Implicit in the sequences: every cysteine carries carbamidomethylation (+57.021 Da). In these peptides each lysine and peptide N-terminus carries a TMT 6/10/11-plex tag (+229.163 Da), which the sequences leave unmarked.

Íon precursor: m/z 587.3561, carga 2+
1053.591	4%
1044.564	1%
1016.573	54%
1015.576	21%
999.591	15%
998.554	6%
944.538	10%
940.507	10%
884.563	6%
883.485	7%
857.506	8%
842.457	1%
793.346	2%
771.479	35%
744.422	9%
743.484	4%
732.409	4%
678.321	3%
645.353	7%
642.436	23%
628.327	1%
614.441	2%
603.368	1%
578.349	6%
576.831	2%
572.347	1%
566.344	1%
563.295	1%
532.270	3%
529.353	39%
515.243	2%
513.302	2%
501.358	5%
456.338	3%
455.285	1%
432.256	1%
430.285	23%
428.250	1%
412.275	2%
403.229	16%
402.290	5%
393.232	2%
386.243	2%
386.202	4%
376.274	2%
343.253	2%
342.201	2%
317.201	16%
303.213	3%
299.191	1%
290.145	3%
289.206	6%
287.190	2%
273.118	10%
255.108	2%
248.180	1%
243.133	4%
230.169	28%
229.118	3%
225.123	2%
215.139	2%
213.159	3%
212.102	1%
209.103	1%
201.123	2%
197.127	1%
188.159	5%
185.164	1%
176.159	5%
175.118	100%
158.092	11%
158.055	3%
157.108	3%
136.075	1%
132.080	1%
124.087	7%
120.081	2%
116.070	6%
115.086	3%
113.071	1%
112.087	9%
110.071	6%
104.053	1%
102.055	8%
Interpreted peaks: 175.12 [y1], 290.15 [y2], 403.23 [y3], 532.27 [y4], 645.35 [y5], 744.42 [y6], 857.51 [y7], 317.20 [b1], 430.29 [b2], 529.35 [b3], 642.44 [b4], 771.48 [b5], 884.56 [b6], 999.59 [b7], 157.11 [y1-H2O], 158.09 [y1-NH3], 273.12 [y2-NH3], 386.20 [y3-NH3], 515.24 [y4-NH3], 628.33 [y5-NH3], 412.28 [b2-H2O], 289.21 [a1], 402.29 [a2], 501.36 [a3], 614.44 [a4], 743.48 [a5], 578.35 [parent-H2O(2+)], 185.16 [int(LV-CO)], 201.12 [int(LD-CO)], 213.16 [int(LV)], 215.14 [int(IE-CO)], 225.12 [int(IE-H2O)], 229.12 [int(LD)], 243.13 [int(IE)], 342.20 [int(VIE)], 455.29 [int(LVIE)], 102.06 [immonium E], 112.09 [immonium R-NH3], 230.17 [intact tag]
ID: SLVIELDR
Estimated confidence: 0.99
Not ruled out: nothing close
Elemental formula: C49[13C]4H93N12[15N]O16; Explained intensity: 69%; Backbone bonds with an ion: 7 of 7; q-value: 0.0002; Observed mass: 1172.698 Da

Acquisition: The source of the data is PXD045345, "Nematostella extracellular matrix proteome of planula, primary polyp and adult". The sample was obtained from Nematostella vectensis. Recorded for this sample: material: decellularized mesoglea (extracellular matrix). Digestion enzyme: trypsin. Instrument | Q Exactive.